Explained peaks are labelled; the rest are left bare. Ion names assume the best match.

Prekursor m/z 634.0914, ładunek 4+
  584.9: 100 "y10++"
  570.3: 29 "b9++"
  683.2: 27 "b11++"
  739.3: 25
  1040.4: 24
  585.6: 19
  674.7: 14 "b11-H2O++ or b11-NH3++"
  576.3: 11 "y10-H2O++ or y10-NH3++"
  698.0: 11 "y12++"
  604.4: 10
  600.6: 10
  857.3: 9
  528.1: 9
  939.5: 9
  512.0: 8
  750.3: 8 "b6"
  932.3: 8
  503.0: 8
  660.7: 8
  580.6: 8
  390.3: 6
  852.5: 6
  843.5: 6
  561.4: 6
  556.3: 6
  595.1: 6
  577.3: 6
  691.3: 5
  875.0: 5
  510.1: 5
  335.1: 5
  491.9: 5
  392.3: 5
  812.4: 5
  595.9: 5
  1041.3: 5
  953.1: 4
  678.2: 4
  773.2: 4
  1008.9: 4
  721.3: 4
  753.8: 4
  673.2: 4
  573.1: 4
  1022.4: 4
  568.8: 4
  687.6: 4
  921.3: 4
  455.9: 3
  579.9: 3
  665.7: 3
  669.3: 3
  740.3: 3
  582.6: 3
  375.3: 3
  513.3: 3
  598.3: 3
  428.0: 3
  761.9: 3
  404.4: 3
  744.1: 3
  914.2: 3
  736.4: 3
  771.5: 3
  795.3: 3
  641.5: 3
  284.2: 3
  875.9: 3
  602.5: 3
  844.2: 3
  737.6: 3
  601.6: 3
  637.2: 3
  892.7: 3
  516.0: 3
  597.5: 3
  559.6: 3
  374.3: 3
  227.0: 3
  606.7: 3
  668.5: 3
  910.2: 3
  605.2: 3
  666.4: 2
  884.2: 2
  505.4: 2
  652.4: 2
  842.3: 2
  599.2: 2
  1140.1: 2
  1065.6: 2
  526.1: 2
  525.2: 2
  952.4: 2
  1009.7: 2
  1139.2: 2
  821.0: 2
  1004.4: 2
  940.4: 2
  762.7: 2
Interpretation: SNQH[Carbamidomethyl]LIC[Carbamidomethyl]DNLLPGRDLLLQTR (30%); or [Carbamidomethyl]-SNQHLIC[Carbamidomethyl]DNLLPGRDLLLQTR (30%)
Too few site-determining ions to place the modification firmly.

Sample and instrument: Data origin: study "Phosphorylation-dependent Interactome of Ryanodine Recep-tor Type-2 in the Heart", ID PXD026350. Organism: Mus musculus. The study maps proteins that bind the cardiac ryanodine receptor RyR2 in mouse ventricles and asks how phosphorylation at serine 2814 changes these interactions. Wild-type ventricular lysates were pulled down with anti-RyR2 antibody, IgG isotype control or beads only. Parallel anti-RyR2 pull-downs were done from wild-type, S2814A (non-phosphorylatable) and S2814D (phosphomimetic) knock-in mice. Experimental condition: material: heart ventricle lysate. The protein sample was treated with trypsin for digestion. Spectra from LTQ Orbitrap Discovery, fragmentation method CID. Fragment masses are of low resolution, good to about 0.5 m/z.